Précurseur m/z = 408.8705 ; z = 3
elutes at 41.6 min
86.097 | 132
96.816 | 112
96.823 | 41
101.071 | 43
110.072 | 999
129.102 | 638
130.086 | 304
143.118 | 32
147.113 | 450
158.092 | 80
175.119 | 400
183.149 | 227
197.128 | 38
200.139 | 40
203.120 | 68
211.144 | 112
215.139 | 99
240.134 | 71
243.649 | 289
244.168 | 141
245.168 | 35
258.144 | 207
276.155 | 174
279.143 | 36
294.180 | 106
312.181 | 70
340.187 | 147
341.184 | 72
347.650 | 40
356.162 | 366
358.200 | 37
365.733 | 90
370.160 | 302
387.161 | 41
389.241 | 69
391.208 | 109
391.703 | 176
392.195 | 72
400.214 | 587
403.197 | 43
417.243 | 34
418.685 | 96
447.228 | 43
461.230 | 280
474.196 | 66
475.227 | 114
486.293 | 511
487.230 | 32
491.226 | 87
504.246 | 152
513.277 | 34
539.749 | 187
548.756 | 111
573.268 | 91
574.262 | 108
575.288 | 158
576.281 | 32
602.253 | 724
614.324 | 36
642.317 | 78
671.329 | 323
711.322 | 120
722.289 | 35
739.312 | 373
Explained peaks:
m/z 110.072: imm. H
m/z 602.253: b5
m/z 129.102: y1-H2O
m/z 486.293: y4
m/z 147.113: y1
m/z 739.312: b6
m/z 130.086: y1-NH3
m/z 370.160: b6++
m/z 243.649: y4++
m/z 183.149: int. PI-CO
m/z 258.144: y2-H2O
m/z 539.749: b9++
m/z 276.155: y2
m/z 340.187: int. PIE
m/z 86.097: imm. L/I
m/z 475.227: b8++
m/z 211.144: int. PI
m/z 574.262: a5
m/z 418.685: b7++
m/z 312.181: y5++
m/z 389.241: y3
m/z 474.196: b4
m/z 101.071: imm. Q
m/z 403.197: precursor-NH3+++
m/z 387.161: b3
m/z 722.289: b6-NH3
m/z 487.230: int. RDSQ
Proposed peptide: DRDSQHPIEK
Estimated confidence: 99%
PTMs: none
Chemical formula: C50H81N17O19
Share of listed intensity explained: 59%
Bonds covered: 7 of 9
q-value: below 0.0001
Neutral mass: 1223.590 Da

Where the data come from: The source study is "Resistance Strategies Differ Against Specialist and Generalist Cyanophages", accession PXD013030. Recorded for this sample: organism: Synechococcus; treatment: uninfected. Enzyme: trypsin. The instrument in this experiment was Q Exactive; ions were fragmented by HCD.